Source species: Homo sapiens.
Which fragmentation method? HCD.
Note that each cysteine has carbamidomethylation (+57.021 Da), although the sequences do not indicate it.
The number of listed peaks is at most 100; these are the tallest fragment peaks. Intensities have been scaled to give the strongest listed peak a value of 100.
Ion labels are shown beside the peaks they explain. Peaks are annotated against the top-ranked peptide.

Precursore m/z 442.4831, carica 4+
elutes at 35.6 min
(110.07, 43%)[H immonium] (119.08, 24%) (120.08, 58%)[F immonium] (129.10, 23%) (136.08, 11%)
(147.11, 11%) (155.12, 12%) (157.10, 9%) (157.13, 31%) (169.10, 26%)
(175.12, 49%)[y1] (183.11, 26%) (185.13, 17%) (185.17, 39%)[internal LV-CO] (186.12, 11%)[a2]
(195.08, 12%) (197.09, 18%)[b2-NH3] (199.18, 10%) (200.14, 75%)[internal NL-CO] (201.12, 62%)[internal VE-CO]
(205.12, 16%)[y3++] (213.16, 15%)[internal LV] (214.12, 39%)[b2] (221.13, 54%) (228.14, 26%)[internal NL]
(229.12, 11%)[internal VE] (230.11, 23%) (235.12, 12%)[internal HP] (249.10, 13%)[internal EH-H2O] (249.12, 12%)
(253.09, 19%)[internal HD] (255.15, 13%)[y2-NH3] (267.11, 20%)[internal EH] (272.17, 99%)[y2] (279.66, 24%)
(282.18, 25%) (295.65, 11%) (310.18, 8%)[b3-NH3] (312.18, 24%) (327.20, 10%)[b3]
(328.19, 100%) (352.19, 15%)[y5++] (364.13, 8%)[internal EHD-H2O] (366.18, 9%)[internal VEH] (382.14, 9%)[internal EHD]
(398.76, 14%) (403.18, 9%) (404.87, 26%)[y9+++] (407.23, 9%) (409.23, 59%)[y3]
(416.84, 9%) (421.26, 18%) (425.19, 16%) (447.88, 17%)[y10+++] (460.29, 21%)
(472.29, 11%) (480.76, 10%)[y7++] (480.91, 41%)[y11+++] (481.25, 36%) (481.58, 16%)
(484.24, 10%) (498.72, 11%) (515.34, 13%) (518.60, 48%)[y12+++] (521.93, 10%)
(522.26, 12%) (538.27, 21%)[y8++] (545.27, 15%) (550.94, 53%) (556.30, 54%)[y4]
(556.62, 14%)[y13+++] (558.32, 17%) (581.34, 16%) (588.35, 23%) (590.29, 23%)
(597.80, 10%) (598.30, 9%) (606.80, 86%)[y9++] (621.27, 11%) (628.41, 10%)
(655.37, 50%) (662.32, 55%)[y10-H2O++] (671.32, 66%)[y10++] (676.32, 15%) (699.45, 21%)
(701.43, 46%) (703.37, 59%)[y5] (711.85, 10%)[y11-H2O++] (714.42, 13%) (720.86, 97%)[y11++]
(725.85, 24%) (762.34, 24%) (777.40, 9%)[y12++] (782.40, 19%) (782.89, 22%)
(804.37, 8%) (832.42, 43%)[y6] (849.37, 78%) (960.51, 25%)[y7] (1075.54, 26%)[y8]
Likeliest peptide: VNLVEHDKEFFHPR
Estimated confidence: 0.99
Modifications: none
Calculated monoisotopic mass: 1765.8900 Da
Mass error: +7.5 ppm
Matched intensity: 55%
Cleavages seen: 13 of 13
Measured neutral mass: 1765.903 Da
Order taken from the database: none